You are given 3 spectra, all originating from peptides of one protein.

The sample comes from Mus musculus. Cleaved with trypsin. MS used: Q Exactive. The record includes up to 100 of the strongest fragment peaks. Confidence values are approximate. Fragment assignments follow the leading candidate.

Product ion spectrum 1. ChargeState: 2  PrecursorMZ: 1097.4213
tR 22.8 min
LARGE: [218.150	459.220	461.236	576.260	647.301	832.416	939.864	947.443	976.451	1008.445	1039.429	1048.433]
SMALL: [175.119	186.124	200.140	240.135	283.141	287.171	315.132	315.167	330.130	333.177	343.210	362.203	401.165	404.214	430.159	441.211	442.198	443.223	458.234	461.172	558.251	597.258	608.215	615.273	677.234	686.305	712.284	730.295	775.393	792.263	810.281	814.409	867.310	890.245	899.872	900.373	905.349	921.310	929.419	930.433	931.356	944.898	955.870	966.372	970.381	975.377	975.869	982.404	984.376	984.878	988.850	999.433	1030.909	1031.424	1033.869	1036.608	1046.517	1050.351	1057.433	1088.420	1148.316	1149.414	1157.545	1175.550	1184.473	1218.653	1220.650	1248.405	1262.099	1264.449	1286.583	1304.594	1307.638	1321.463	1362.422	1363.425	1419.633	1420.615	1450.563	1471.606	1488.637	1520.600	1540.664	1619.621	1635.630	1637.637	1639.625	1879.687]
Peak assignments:
218.15,y2
333.18,y3
404.21,y4
461.24,y5
576.26,y6
647.30,y7
775.39,y8
832.42,y9
947.44,y10
1046.52,y11
1175.55,y12
1304.59,y13
1419.63,y14
186.12,b2
287.17,b3
459.22,b5
608.22,b6
890.25,b8
1148.32,b10
1362.42,b12
867.31,b16++
988.85,b19++
200.14,y2-H2O
315.17,y3-H2O
443.22,y5-H2O
558.25,y6-H2O
814.41,y9-H2O
929.42,y10-H2O
1157.55,y12-H2O
1286.58,y13-H2O
1488.64,y15-H3PO4
1637.64,y16-H3PO4
905.35,y18-H3PO4++
955.87,y19-H3PO4++
984.38,y20-H3PO4++
441.21,b5-H2O
442.20,b5-NH3
677.23,b7-H3PO4
792.26,b8-H3PO4
921.31,b9-H3PO4
1050.35,b10-H3PO4
1149.41,b11-H3PO4
1264.45,b12-H3PO4
1321.46,b13-H3PO4
1520.60,b15-H3PO4
1635.63,b16-H3PO4
939.86,b19-H3PO4++
975.38,b20-H3PO4++
1048.43,precursor-H3PO4++
1088.42,precursor-H2O++
315.13,ADGA internal
401.17,EVDG internal
984.88,y20-H3PO4++ 13C
1363.43,b12 13C
Likeliest peptide: KGTGDC(+45.99)S(+79.97)DEEVDGKADGADAK (confident)

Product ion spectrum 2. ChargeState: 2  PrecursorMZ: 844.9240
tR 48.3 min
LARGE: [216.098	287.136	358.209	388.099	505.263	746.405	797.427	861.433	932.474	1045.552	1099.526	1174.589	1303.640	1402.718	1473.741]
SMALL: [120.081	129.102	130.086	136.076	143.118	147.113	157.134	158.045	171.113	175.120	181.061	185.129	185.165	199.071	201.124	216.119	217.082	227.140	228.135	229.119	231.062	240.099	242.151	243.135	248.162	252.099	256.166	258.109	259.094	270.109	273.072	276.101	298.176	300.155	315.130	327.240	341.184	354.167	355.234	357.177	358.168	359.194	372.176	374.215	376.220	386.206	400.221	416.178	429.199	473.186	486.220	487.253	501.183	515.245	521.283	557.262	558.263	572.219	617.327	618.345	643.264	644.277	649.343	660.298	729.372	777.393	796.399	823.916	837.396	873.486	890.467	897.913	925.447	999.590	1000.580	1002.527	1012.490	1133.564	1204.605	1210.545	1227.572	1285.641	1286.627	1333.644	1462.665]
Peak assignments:
147.11,y1
248.16,y2
376.22,y3
505.26,y4
618.35,y5
746.41,y6
861.43,y7
932.47,y8
1045.55,y9
1174.59,y10
1303.64,y11
1402.72,y12
1473.74,y13
216.10,b2
287.14,b3
386.21,b4
515.25,b5
129.10,y1-H2O
130.09,y1-NH3
358.21,y3-H2O
359.19,y3-NH3
487.25,y4-H2O
729.37,y6-NH3
1285.64,y11-H2O
1286.63,y11-NH3
199.07,b2-NH3
270.11,b3-NH3
143.12,AV-CO internal
157.13,LA-CO internal
171.11,AV internal
185.13,LA internal
201.12,VE-CO internal
229.12,VE internal
240.10,EQ-H2O internal
242.15,QL internal
243.14,EL internal
258.11,EQ internal
259.09,EE internal
300.16,AVE internal
315.13,ADQ internal
354.17,EEL-H2O internal
357.18,DQL internal
372.18,EEL internal
429.20,AVEE internal
486.22,DQLE internal
Likeliest peptide: SQAVEELADQLEQTK (confident)

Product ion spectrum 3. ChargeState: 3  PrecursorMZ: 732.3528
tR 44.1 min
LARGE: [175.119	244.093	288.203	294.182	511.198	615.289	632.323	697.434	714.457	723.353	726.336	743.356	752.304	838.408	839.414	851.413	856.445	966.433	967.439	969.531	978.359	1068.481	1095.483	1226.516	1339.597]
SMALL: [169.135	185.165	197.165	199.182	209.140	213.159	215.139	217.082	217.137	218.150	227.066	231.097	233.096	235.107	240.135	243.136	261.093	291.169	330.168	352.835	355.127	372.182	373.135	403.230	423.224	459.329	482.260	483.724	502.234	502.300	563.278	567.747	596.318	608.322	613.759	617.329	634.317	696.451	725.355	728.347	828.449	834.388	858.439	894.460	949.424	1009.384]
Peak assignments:
218.15,y2
459.33,y4
608.32,y5
723.35,y6
851.41,y7
966.43,y8
483.72,y8++
1095.48,y9
1226.52,y10
613.76,y10++
1339.60,y11
615.29,b5
743.36,b6
372.18,b6++
856.45,b7
969.53,b8
834.39,y7-NH3
949.42,y8-NH3
482.26,b4-H2O
725.36,b6-H2O
839.41,b7-NH3
728.35,b12-NH3++
828.45,a7
726.34,precursor-H2O+++
215.14,LE-CO internal
233.10,ME-CO internal
243.14,LE internal
244.09,DQ internal
261.09,ME internal
355.13,EDQ-H2O internal
373.14,EDQ internal
967.44,y8 13C
Likeliest peptide: KLEEDQIIMEDQN(+0.98)C(+45.99)KLAK (confident)

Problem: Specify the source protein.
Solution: Myosin-9 (Myh9, Q8VDD5).